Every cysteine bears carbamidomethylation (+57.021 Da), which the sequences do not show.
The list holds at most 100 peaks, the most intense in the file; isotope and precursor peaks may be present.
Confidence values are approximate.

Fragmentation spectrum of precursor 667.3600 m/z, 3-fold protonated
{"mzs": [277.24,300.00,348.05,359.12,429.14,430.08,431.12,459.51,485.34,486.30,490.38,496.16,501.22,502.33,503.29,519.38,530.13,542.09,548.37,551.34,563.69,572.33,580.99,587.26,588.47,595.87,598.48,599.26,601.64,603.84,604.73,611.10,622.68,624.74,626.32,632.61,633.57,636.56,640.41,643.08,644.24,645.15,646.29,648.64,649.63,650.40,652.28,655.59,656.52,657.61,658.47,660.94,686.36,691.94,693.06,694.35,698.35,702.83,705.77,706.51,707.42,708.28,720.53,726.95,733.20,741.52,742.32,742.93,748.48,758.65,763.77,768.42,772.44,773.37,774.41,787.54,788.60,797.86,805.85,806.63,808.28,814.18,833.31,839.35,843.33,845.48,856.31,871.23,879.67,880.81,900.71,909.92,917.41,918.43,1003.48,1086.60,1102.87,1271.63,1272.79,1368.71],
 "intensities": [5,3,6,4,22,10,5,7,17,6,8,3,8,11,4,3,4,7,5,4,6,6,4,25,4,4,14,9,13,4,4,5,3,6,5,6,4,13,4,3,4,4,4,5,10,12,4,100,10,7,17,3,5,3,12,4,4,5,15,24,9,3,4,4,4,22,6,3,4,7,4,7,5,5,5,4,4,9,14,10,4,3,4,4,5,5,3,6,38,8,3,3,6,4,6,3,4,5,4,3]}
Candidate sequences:
#1 ELFEAFHFPNGLLPLQK (near certain)
Chemical formula: C97H142N22O24 | Matched intensity: 23% | Backbone bonds with an ion: 8 of 16 | From protein: Uncharacterized protein (KP509_13G068900, A0A8T2TGH0) | Protein's organism: Ceratopteris richardii | Measured neutral mass: 1999.058 Da
Peak annotations: y4 485.34; y5 598.48; y7 768.42; y9++ 490.38; y12++ 705.77; y13++ 741.52; y14++ 805.85; y15++ 879.67; b4 519.38; b8-H2O++ 502.33; b11-H2O++ 636.56; b12-H2O++ 693.06; y4 M+1 486.30

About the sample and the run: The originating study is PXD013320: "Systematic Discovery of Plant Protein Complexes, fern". Organism: Ceratopteris richardii. Experimental condition: run type: fraction series; material: frond extract; extract: native extract, size exclusion chromatography. Protease for the digest: trypsin. The mass spectrometer used for acquisition was Orbitrap Fusion. Expect fragment mass errors of up to 0.5 m/z.